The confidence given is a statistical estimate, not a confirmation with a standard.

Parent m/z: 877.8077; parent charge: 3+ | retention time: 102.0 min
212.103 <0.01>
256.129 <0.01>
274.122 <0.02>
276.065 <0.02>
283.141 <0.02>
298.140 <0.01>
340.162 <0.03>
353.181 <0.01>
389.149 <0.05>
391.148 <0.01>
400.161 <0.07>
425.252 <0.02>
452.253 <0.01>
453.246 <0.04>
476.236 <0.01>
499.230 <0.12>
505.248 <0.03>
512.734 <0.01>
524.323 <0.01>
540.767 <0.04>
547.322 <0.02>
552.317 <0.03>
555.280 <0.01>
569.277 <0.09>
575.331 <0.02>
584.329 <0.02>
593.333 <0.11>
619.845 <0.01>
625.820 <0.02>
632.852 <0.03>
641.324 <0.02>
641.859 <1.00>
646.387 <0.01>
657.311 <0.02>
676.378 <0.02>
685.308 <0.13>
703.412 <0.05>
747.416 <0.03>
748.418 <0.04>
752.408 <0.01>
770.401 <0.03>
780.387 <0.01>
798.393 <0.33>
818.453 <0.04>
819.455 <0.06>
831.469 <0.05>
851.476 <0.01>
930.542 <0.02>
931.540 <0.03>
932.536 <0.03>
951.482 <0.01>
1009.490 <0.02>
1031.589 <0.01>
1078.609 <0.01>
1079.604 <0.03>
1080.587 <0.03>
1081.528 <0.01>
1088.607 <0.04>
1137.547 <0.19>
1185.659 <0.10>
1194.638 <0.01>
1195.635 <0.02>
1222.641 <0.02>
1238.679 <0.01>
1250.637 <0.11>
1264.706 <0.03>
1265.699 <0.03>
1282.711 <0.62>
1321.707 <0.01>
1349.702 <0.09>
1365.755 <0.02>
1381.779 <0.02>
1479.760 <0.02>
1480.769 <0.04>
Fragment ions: 212.10 -> int PGG, 256.13 -> int PGT, 283.14 -> int PGGA, 340.16 -> int PGGAG, 353.18 -> int PPGT, 400.16 -> b3, 452.25 -> int PPGTV, 453.25 -> int PGGAGL, 499.23 -> b4, 505.25 -> b9^2, 540.77 -> b10^2, 547.32 -> y5, 569.28 -> b11^2, 584.33 -> y12-H2O^2, 593.33 -> y12^2, 625.82 -> b12^2, 632.85 -> y13-H2O^2, 641.86 -> y13^2, 646.39 -> y6, 657.31 -> a5, 685.31 -> b5, 703.41 -> y7, 770.40 -> a6, 780.39 -> b6-H2O, 798.39 -> b6, 831.47 -> y8, 930.54 -> y9, 1009.49 -> b9, 1031.59 -> y10, 1088.61 -> y11, 1137.55 -> b11, 1185.66 -> y12, 1222.64 -> a12, 1250.64 -> b12, 1264.71 -> y13-H2O, 1265.70 -> y13-H2O M+1, 1282.71 -> y13, 1321.71 -> a13, 1349.70 -> b13, 1381.78 -> y14
Best match: DFHVWLPGGAGLVPPGTVQGVTLTGR
Confidence in the match: 99%
Elemental formula: C121H187N33O33
Intensity explained: 83%
Bond coverage: 17 of 25
From protein: Lipoprotein (MXAN_5700, Q1D0I5)
Species: Myxococcus xanthus

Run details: The sample material stems from Myxococcus xanthus DK 1622. Sample conditions: strain: DK1622 derivative. Proteins were subjected to digestion with trypsin. MS/MS acquired on Q Exactive.